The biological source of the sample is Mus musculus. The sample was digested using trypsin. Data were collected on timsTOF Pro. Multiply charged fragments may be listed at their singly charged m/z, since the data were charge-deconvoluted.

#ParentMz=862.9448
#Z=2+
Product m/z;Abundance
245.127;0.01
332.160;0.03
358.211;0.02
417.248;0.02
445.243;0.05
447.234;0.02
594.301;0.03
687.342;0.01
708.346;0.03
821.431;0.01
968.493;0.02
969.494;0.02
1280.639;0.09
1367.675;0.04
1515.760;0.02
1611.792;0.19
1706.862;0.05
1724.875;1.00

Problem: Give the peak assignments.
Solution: 447.234 is y3 | 594.301 is y4 | 708.346 is y5 | 821.431 is y6 | 968.493 is y7 | 1280.639 is y10 | 1367.675 is y11 | 1611.792 is y13 | 358.211 is b3 | 445.243 is b4 | 417.248 is a4 | 1724.875 is p | 332.160 is int PFS | 687.342 is int PSQFLN | 969.494 is y7 13C

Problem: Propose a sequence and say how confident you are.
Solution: LPFSPSQFLNFWNK (0.99)

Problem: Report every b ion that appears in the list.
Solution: b3 and b4.